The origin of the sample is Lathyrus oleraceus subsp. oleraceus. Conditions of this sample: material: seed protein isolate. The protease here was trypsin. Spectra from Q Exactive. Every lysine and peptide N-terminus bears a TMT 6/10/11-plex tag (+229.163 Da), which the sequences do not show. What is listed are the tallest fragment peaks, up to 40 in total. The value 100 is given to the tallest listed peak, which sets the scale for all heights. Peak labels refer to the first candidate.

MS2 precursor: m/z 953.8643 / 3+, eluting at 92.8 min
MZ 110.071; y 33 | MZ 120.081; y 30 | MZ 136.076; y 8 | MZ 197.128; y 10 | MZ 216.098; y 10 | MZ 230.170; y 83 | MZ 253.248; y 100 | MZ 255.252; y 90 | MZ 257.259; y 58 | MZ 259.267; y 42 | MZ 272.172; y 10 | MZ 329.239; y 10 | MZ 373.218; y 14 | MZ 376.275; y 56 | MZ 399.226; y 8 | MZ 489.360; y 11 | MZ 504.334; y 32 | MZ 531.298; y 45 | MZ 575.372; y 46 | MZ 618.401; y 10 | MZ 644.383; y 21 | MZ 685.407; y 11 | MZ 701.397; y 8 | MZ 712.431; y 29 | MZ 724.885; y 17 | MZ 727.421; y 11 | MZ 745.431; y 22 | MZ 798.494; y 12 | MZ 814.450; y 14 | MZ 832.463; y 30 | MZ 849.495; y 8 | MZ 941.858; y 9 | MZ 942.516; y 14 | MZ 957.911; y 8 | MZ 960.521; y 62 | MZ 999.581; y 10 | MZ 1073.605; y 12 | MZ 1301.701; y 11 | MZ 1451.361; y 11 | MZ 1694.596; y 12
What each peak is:
- immonium H, 110.071
- immonium F, 120.081
- int SQ, 216.098
- whole tag, 230.170
- b1, 329.239
- y1, 376.275
- y2, 504.334
- b3, 531.298
- y3, 575.372
- b4, 644.383
- y4, 712.431
- b5-H2O, 727.421
- b5, 745.431
- b6-H2O, 814.450
- b6, 832.463
- b7-H2O, 942.516
- b7, 960.521
- y7, 999.581
- b8, 1073.605
- b10, 1301.701
Call: VSDLTSQINNFLADISSLHAQK (0.99)
Molecular formula: C120[13C]8H209N31[15N]2O40
Bonds covered: 13 of 21
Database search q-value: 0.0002
Species: Pisum sativum
Measured neutral mass: 2858.571 Da
Stretches of unproven order: S2-D3, F11-I15, S16-L18